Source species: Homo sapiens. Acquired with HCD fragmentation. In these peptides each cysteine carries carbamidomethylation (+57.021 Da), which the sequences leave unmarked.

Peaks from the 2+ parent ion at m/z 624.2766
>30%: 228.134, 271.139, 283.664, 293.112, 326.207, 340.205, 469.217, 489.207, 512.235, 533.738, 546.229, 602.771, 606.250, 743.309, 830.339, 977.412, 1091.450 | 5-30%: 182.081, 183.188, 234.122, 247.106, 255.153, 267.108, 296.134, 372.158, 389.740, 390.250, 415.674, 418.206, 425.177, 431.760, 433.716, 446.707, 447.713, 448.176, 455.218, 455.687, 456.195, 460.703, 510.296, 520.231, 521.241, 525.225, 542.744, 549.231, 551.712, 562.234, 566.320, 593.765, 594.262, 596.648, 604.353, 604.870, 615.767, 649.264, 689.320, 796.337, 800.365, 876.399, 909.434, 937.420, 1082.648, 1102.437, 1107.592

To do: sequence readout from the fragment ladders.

Neutral precursor mass: 1246.539 Da, from m/z 624.2766 at charge 2+.

y ladder (C-terminus first), start = water + proton (19.018):
y1 182.081: +163.063 = Y
y(n) 549.231: +367.150 = a gap that this step does not resolve
y(n) 606.250: +57.019 = G
y(n) 743.309: +137.059 = H
y(n) 830.339: +87.030 = S
y(n) 977.412: +147.073 = F
y(n) 1091.450: +114.038 = N
From the final y ion to the whole peptide (MH+): 156.10 = perhaps R, or G + V (order unknown)

The b series is read from the N-terminus and starts from a proton (1.007):
b2 271.139: +270.132 = perhaps N + R (order unknown)
b3 418.206: +147.067 = F
b(n) 800.365: +382.159 = a gap that this step does not resolve
b(n) 937.420: +137.055 = H
From the end of the b ladder to the whole peptide (MH+, less water): 292.12 = perhaps E + Y (order unknown)

Across the two ladders, b 800.365 to the complement of y 549.231: 101.04 = T
Across the two ladders, b 937.420 to the complement of y 182.081: 129.05 = E

Reading, N- to C-terminus: [156.10]NFSHGTHEY (unresolved stretches are given as masses).

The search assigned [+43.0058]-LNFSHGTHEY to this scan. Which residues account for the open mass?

156.10 Da is [+43.0058]-L, whose residues add up to 156.090.
Whole peptide: calculated 1246.537 Da, measured 1246.539.

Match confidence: 99%
Annotated peaks: y_1 (182.081); int HE (267.108); b_2 (271.139); y_2-H2O (293.112); int HGT (296.134); y_6++ (372.158); y_7++ (415.674); b_3 (418.206); int GTHE (425.177); b_8-NH3++ (460.703); b_8++ (469.217); y_8++ (489.207); b_9-NH3++ (525.225); b_9++ (533.738); y_9++ (546.229); y_4 (549.231); y_5 (606.250); y_6 (743.309); b_7 (800.365); y_7 (830.339); a_8 (909.434); b_8 (937.420); y_8 (977.412); y_9 (1091.450)